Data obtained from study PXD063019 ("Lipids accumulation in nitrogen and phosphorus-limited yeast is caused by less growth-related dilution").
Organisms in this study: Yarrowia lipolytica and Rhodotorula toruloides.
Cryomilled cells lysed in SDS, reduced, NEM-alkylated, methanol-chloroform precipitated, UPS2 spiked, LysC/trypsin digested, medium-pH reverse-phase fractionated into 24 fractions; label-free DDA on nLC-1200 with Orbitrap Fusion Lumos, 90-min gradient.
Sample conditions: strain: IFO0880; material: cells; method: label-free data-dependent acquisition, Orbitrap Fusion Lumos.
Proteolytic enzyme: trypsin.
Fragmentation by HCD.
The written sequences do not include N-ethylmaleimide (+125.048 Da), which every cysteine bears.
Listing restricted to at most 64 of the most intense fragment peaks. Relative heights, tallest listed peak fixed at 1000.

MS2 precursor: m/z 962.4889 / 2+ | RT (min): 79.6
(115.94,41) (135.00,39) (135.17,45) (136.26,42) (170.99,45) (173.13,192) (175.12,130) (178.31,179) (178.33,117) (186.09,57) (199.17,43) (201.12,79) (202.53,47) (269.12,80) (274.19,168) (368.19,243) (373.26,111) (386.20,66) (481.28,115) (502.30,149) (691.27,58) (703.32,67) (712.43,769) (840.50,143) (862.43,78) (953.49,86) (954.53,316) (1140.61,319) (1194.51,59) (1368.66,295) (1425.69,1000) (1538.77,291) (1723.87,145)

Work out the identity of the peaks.
175.12 y1 +R
274.19 y2 +V
373.26 y3 +V
502.30 y4 +E
712.43 y6 +PI
840.50 y7 +Q
954.53 y8 +N
1140.61 y9 +W
1368.66 y10 +C
1425.69 y11 +G
1538.77 y12 +L
1723.87 y15 +GGA
862.43 y15^2+
201.12 b2 +TV
386.20 b5 +GGA
368.19 b5-18
481.28 b6-18
173.13 a2
953.49 p-18^2+
186.09 int(GGA)

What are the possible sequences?
#1 TVGGALGCWNQPIEVVR, 0.99

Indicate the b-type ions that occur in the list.
b2 and b5.

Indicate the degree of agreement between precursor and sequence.
Since the calculated m/z is 962.4909, the error works out to -2.1 ppm.

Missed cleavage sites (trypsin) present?
None.